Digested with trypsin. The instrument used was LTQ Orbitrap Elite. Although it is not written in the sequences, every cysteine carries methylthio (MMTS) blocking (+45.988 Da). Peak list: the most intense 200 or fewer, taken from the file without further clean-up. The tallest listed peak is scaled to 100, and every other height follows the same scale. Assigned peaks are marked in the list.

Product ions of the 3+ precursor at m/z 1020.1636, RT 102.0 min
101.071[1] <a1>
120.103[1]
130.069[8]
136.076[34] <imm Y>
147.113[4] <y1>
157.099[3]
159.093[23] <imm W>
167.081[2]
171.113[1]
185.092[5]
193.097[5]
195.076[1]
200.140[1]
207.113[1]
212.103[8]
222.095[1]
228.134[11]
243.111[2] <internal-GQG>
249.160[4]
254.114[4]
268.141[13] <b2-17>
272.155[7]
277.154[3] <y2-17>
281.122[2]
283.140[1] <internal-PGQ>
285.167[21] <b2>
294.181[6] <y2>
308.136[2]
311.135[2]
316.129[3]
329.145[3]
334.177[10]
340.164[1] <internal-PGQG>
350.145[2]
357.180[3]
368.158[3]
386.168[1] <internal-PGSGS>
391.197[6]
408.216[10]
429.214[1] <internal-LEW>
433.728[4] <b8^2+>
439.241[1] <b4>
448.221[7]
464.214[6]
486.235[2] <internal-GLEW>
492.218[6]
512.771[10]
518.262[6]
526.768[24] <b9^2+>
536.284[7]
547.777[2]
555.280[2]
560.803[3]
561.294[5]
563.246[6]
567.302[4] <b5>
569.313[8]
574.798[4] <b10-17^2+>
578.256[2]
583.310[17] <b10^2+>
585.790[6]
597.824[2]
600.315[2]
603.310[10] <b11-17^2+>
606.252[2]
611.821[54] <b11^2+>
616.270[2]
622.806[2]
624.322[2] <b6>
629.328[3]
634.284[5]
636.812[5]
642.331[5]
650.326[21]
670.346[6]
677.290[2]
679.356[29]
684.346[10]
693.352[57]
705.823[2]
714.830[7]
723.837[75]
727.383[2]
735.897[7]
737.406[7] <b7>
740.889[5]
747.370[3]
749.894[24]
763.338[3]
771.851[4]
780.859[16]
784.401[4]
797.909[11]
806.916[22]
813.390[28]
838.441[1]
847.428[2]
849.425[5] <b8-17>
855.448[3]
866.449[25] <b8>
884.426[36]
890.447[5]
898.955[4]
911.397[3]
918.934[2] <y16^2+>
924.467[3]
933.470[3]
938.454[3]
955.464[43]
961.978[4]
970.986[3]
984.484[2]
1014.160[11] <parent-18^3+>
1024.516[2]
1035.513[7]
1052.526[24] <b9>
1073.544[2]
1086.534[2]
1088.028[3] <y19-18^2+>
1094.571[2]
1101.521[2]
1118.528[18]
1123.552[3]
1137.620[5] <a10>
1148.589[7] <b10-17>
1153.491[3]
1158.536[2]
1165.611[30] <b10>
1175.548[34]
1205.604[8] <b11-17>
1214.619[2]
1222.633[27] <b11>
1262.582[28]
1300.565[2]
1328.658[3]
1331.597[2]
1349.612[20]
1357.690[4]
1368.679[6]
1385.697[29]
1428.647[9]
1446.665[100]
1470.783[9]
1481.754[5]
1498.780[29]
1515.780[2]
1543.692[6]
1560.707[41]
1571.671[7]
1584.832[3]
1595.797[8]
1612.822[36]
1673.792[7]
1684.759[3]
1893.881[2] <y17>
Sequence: QRPGQGLEWIGRIAPGSGSTYYNEM[+15.9949]FK
Est. probability: 0.20
Next best: QRPGQGLEWIGRIAP[+15.9949]GSGSTYYNEMFK (0.15)
The doubt is over which residue is modified.